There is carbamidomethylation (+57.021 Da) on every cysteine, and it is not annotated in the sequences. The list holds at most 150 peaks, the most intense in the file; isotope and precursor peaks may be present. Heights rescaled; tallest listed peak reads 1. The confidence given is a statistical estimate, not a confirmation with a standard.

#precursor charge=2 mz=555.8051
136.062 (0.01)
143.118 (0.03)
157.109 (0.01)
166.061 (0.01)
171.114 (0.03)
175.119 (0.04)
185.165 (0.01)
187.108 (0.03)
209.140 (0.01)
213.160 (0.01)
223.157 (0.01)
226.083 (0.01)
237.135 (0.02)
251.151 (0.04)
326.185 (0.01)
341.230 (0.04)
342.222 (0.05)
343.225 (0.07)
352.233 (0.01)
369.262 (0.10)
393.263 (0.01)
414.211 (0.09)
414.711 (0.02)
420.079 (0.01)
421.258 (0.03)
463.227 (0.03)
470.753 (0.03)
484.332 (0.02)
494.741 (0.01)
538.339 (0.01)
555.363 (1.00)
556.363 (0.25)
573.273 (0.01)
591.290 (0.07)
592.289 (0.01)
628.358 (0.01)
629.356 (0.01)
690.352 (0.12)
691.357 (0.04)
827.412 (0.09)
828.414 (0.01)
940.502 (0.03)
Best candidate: AVIHVQSSNR (almost certain, 99%)
Formula: C46H79N17O15; Calculated mass: 1109.5942 Da; Mass error: +1.3 ppm; Matched intensity: 33%; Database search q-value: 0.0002; Protein match: ClpA, ATP-dependent Clp protease, ATP-binding subunit ClpA (clpA, Q57CX0); Neutral mass: 1109.596 Da
Identified fragments: y1 at 175.119; y4 at 463.227; y5 at 591.290; y6 at 690.352; y7 at 827.412; y7^2 at 414.211; y8 at 940.502; y8^2 at 470.753; b2 at 171.114; b4 at 421.258; y1-H2O at 157.109; y5-H2O at 573.273; a2 at 143.118; a4 at 393.263; int VI-CO at 185.165; int HV-CO at 209.140; int VI at 213.160; int IH-CO at 223.157; int HV at 237.135; int IH at 251.151; y7^2 iso1 at 414.711; y5 iso1 at 592.289; y6 iso1 at 691.357; y7 iso1 at 828.414

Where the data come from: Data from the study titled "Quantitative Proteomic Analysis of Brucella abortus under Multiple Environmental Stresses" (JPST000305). Source organism: Brucella abortus. Recorded for this sample: strain: 104-M; material: cells. Proteins were cut into peptides with trypsin. The instrument used was Q Exactive.